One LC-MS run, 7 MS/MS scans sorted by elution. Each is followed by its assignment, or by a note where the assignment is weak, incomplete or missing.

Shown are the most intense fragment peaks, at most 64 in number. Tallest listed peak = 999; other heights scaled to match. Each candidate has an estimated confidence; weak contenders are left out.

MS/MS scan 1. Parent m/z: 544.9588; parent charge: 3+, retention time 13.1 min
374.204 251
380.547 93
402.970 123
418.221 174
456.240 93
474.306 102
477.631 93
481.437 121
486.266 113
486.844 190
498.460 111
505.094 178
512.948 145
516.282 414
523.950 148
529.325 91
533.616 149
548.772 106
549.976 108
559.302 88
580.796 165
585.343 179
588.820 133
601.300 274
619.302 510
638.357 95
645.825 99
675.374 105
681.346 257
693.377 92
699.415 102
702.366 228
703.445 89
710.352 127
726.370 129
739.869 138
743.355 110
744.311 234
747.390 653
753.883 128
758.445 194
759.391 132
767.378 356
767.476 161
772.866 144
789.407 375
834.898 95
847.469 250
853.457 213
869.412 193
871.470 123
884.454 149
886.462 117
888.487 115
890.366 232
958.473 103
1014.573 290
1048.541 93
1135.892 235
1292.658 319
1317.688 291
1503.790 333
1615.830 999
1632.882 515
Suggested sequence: KTINQW[Oxidation]VKGQTEGK
Confidence: 40%
Also possible: none
Neutral mass: 1631.855 Da
Peak labels: 619.302 y6; 747.390 y7; 374.204 y7 2+; 1048.541 y9; 645.825 y11 2+; 702.366 y12 2+; 585.343 b5; 886.462 b7; 1014.573 b8; 601.300 y6-H2O

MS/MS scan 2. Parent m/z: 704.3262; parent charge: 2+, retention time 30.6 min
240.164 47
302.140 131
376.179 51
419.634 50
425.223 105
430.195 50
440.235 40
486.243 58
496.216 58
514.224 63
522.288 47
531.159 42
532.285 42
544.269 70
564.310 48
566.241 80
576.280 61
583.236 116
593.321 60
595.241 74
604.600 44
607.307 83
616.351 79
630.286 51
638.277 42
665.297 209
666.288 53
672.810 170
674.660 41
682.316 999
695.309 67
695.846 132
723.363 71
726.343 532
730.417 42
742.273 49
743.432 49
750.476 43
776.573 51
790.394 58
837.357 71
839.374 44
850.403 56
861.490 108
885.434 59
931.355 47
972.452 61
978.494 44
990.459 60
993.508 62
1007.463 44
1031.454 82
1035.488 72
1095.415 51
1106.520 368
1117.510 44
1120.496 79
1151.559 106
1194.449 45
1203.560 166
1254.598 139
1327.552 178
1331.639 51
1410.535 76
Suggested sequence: GGQGDPAVPAQQPAD
Confidence: 99%
Also possible: none
Mass error: -3.4 ppm | Intensity explained: 43% | Bond coverage: 7 of 14 | Protein: Zinc finger protein 185 (ZNF185, O15231) | Neutral mass: 1406.638 Da | Order not shown by the fragments: G1-D5, P6-A7, P9-A10, A14-D15
Peak labels: 302.140 y3; 430.195 y4; 726.343 y7; 993.508 y10; 583.236 b7; 682.316 b8; 850.403 b10; 1106.520 b12; 1203.560 b13; 665.297 b8-NH3

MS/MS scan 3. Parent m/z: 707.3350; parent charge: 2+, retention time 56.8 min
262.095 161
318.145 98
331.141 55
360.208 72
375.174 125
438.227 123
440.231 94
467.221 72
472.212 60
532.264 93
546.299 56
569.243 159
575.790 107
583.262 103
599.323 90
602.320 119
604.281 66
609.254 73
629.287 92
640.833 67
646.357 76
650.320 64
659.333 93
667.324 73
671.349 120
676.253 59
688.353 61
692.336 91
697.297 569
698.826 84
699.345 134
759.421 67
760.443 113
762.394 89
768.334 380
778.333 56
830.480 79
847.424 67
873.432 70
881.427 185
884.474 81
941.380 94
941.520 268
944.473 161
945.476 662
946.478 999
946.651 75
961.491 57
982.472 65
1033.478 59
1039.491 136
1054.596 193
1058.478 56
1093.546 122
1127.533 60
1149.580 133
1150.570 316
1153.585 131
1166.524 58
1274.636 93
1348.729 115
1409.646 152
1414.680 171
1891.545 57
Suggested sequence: NM[Oxidation]LGTLAGANS[Phospho]LR
Confidence: 90%
Also possible: none
Mass error: +5.0 ppm | Intensity explained: 29% | Bond coverage: 7 of 12 | Protein: Plakophilin-1 (PKP1, Q13835) | Neutral mass: 1412.655 Da | Order not shown by the fragments: M2-L3, G8-A9, N10-R13
Peak labels: 569.243 y4; 697.297 y6; 768.334 y7; 881.427 y8; 982.472 y9; 1039.491 y10; 650.320 y12 2+; 375.174 b3; 599.323 y6-H3PO4; 941.520 y10-H3PO4; 1054.596 y11-H3PO4; 629.287 b6-NH3; 699.345 b7-H2O; 698.826 precursor-NH3 2+

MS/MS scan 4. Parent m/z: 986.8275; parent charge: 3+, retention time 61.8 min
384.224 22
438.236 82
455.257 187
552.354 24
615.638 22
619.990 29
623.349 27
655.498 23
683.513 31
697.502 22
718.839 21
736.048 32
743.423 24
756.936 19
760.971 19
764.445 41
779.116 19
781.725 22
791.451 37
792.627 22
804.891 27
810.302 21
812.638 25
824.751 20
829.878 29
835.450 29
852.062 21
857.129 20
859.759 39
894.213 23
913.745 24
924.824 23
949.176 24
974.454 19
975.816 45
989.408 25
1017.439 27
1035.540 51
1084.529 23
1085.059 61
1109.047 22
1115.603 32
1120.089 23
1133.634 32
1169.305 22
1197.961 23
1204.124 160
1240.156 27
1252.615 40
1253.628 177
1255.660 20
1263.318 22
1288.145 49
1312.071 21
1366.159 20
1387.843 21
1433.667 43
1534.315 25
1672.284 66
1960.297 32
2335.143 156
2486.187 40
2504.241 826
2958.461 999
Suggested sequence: ALAQAPAPAPGPAQGPLPMKS[Phospho]PAP[Oxidation]GNVAASK
Confidence: 20%
Also possible: ALAQAPAPAPGPAQGPLPM[Oxidation]KS[Phospho]PAPGNVAASK, probability 15%; ALAQAPAPAP[Oxidation]GPAQGPLPMKS[Phospho]PAPGNVAASK, probability 5%; ALAQAPAPAPGPAQGPLPM[Oxidation]KSPAPGNVAAS[Phospho]K, probability 5%
The peaks do not settle the modification site.
Neutral mass: 2957.461 Da
Peak labels for the leading candidate: 1084.529 y22 2+; 2504.241 y26; 1252.615 y26 2+; 1288.145 y27 2+; 384.224 b4; 455.257 b5; 623.349 b7; 791.451 b9; 1255.660 y13-H3PO4; 1433.667 y14-NH3; 1035.540 y22-H3PO4 2+; 2486.187 y26-H2O; 438.236 b5-NH3

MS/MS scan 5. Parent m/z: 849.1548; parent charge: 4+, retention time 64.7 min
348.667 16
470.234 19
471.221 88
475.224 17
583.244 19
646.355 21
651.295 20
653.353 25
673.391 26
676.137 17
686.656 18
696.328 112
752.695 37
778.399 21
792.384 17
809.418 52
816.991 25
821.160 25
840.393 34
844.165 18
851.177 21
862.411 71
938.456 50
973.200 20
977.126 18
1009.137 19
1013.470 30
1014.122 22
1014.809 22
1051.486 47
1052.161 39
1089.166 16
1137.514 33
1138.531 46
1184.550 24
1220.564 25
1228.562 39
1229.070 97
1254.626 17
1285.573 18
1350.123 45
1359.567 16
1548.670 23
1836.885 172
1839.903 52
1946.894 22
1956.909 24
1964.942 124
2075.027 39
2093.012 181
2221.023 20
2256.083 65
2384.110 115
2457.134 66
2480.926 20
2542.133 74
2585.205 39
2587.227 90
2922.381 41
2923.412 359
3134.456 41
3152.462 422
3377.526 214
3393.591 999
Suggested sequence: LQNDPQLEAEYQQLQE[Methyl]DHQRQDQLREK
Confidence: 10%
Also possible: LQNDPQLEAEYQQLQEDHQR[Methyl]QDQLREK, probability 10%; LQNDPQLEAEYQQLQEDHQRQD[Methyl]QLREK, probability 10%; LQNDPQLEAEYQQLQED[Methyl]HQRQDQLREK, probability 10%
The peaks do not settle the modification site.
Neutral mass: 3392.590 Da
Peak labels for the leading candidate: 673.391 y5; 862.411 y13 2+; 1836.885 y14; 1964.942 y15; 2093.012 y16; 2256.083 y17; 752.695 y17 3+; 1228.562 y19 2+; 2585.205 y20; 2923.412 y23; 1013.470 y24 3+; 3152.462 y25; 1051.486 y25 3+; 471.221 b4; 696.328 b6; 809.418 b7; 938.456 b8; 1138.531 b10; 2075.027 y16-H2O; 1184.550 y18-NH3 2+; 3134.456 y25-H2O; 792.384 b7-NH3; 3393.591 precursor; 1229.070 y19 2+ 13C

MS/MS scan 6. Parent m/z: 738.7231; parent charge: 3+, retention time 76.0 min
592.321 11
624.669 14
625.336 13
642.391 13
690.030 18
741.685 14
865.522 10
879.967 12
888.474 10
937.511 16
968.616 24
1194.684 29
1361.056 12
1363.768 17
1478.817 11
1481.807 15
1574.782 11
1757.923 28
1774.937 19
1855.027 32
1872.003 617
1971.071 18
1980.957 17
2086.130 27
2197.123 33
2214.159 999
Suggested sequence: SGVPVSLVKALGFEAAESSLTK with an aluminium ion in place of three protons (+23.958 Da); the site is not settled
Confidence: 40%
Also possible: AKELNVMFIETSAKAGYNVK isolated at M+1, probability 10%
The evidence is split between these peptides.
Neutral mass: 2213.147 Da
Peak labels for the leading candidate: 1574.782 y15; 1774.937 y17; 937.511 y18 2+; 1971.071 y19; 1757.923 y17-NH3; 2214.159 precursor

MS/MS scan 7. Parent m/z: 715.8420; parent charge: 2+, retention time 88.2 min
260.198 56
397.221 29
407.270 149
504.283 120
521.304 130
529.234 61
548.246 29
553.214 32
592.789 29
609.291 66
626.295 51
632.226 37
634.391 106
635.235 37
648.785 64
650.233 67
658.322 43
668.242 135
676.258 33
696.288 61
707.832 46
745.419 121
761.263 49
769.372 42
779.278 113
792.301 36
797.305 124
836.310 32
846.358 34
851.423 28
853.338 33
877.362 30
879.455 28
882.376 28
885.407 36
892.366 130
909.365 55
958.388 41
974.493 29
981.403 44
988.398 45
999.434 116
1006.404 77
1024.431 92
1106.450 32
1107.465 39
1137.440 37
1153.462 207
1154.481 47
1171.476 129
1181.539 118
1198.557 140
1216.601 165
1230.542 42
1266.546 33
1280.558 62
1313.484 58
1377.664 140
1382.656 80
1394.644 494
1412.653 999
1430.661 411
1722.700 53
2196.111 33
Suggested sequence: VDSLNDEINFLK with an aluminium ion in place of three protons (+23.958 Da) (unlocalised)
Confidence: 90%
Also possible: none
Protein: Keratin, type II cytoskeletal 4 (KRT4, P19013) | Neutral mass: 1429.669 Da
Peak labels: 260.198 y2; 407.270 y3; 521.304 y4; 634.391 y5; 553.214 b5; 668.242 b6; 797.305 b7; 1024.431 b9; 1171.476 b10; 504.283 y4-NH3; 745.419 y6-H2O; 974.493 y8-H2O; 650.233 b6-H2O; 779.278 b7-H2O; 892.366 b8-H2O; 1006.404 b9-H2O; 1153.462 b10-H2O; 1154.481 b10-NH3; 1266.546 b11-H2O

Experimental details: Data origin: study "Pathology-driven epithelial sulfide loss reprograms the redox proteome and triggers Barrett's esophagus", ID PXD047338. Sample source (organism): Homo sapiens. The sample: material: esophageal biopsy. Peptides were produced with trypsin as the protease. MS used: timsTOF Pro 2.